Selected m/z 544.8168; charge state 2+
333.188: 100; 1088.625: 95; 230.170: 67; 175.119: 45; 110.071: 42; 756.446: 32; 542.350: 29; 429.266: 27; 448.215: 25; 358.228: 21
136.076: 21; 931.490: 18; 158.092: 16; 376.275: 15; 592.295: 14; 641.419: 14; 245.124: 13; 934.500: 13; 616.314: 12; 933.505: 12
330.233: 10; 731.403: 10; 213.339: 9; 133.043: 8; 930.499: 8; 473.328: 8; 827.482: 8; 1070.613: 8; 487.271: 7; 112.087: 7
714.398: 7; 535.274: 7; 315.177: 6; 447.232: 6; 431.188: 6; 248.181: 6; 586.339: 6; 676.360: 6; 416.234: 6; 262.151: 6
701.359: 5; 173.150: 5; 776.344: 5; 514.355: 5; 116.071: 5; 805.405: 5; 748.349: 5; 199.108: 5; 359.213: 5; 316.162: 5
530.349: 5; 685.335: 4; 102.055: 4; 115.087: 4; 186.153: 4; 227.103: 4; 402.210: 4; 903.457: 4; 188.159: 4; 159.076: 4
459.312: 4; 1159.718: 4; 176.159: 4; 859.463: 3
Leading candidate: [+229.1629]-QAIVN[+0.9840]ASR [very high, 99%]
PTMs: a TMT 6/10/11-plex tag on the N-terminus and deamidation on N5
Chemical formula: C43[13C]4H82N13[15N]O15
Theoretical neutral mass: 1087.6189 Da
Bond coverage: 7 of 7
From protein: Copine-3 (CPNE3, O75131)
Protein positions: 439-446
Residues whose order the peaks leave open: none
Fragment matches: 112.087: immonium R-NH3, 158.092: y1-NH3, 159.076: int AS, 175.119: y1, 230.170: cleaved tag, 245.124: y2-NH3, 262.151: y2, 315.177: y3-H2O, 316.162: y3-NH3, 330.233: a1, 333.188: y3, 358.228: b1, 429.266: b2, 431.188: y4-NH3, 448.215: y4, 514.355: a3, 542.350: b3, 641.419: b4, 731.403: y7, 756.446: b5, 827.482: b6, 1088.625: precursor

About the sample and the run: The sample material stems from Homo sapiens. Experimental condition: material: esophageal biopsy; multiplexed: Barrett's esophagus, paired adjacent normal and non-Barrett's control biopsies. The sample was digested using trypsin. Spectra were acquired on Q Exactive HF-X. The peak lists were processed by MaxQuant, which moves fragments of known charge to their 1+ m/z.